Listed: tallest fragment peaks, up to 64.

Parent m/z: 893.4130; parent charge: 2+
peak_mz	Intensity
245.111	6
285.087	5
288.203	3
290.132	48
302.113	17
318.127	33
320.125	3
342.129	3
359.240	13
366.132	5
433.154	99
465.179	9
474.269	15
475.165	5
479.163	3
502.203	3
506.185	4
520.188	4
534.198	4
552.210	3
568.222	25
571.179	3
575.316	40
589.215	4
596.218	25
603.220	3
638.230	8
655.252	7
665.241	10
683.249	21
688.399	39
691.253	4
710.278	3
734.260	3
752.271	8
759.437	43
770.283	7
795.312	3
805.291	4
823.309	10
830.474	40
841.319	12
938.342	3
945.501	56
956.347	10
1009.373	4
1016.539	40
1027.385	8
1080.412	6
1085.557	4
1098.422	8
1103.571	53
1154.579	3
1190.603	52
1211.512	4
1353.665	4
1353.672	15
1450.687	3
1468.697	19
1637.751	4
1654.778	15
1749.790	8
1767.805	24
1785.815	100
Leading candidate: MWDYSSADAALTDALR
Match confidence: firm, 99%
Could also be: none close
PTMs: none
Backbone bonds with an ion: 14 of 15
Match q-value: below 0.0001
Source protein: Glutamate dehydrogenase/leucine dehydrogenase (CCNA_02164, A0A0H3CBC2)
Measured neutral mass: 1784.811 Da
Residues whose order the peaks leave open: L15-R16
Labelled peaks:
m/z 1785.82: p+
m/z 433.15: b3+
m/z 945.50: y9+
m/z 1103.57: y11+
m/z 1190.60: y12+
m/z 290.13: a2+
m/z 759.44: y7+
m/z 1016.54: y10+
m/z 575.32: y5+
m/z 830.47: y8+
m/z 688.40: y6+
m/z 318.13: b2+
m/z 568.22: a4+
m/z 596.22: b4+
m/z 683.25: b5+
m/z 1468.70: y14+
m/z 302.11: internal WD
m/z 1654.78: y15+
m/z 474.27: y4+
m/z 359.24: y3+
m/z 841.32: b7+
m/z 956.35: b8+
m/z 665.24: b5-H2O+
m/z 823.31: b7-H2O+
m/z 465.18: internal WDY
m/z 1098.42: b10+
m/z 1027.39: b9+
m/z 752.27: b6-H2O+
m/z 770.28: b6+
m/z 655.25: a5+
m/z 1080.41: b10-H2O+
m/z 366.13: internal DYS
m/z 1637.75: y15-NH3+
m/z 1009.37: b9-H2O+
m/z 1211.51: b11+
m/z 1353.67: y13+
m/z 1085.56: y11-H2O+
m/z 288.20: y2+
m/z 938.34: b8-H2O+
m/z 552.21: internal WDYS
m/z 1450.69: y14-H2O+

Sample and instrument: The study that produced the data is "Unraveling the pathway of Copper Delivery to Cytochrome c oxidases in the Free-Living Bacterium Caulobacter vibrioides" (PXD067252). The sample material stems from Caulobacter vibrioides NA1000. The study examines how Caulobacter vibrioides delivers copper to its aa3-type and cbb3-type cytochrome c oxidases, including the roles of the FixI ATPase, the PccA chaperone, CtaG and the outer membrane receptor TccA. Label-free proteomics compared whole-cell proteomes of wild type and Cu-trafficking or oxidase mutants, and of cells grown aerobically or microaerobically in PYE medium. Sample details: strain: NA1000; material: whole cells. Digested with trypsin. Spectra were acquired on timsTOF Pro.